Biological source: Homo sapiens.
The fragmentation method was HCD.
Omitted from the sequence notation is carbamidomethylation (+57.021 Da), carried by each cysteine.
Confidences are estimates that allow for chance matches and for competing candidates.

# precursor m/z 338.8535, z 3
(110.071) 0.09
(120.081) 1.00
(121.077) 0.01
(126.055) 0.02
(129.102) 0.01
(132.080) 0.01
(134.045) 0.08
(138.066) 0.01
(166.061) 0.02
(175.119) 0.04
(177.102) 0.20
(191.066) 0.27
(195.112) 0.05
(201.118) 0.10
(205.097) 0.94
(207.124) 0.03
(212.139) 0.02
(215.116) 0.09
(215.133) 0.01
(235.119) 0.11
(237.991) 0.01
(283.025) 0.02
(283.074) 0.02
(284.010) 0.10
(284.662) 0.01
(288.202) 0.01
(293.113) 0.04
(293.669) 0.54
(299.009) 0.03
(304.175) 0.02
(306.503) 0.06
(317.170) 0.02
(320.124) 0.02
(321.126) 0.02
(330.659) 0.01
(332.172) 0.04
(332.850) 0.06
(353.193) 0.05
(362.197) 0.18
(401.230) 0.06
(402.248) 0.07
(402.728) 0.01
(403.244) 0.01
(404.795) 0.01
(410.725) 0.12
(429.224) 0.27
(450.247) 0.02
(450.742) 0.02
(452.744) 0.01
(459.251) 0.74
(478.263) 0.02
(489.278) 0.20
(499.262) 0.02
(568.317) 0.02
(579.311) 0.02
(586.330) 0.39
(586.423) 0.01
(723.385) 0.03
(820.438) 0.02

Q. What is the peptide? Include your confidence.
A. PPPHPSNLR
P(correct): 0.99

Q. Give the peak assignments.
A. {"175.119": "y1 +R", "288.202": "y2 +L", "402.248": "y3 +N", "489.278": "y4 +S", "586.330": "y5 +P", "293.669": "y5^2+", "723.385": "y6 +H", "362.197": "y6^2+", "820.438": "y7 +P", "410.725": "y7^2+", "459.251": "y8^2+ +P", "306.503": "y8^3+", "195.112": "b2 +PP", "429.224": "b4 +PH", "215.116": "b4^2+", "568.317": "y5-H2O", "284.662": "y5-H2O^2+", "353.193": "y6-H2O^2+", "450.247": "y8-H2O^2+", "450.742": "y8-NH3^2+", "177.102": "b2-H2O", "401.230": "a4", "332.850": "parent-H2O^3+", "207.124": "internal PH-CO", "235.119": "internal PH", "332.172": "internal PPH", "110.071": "imm(H)"}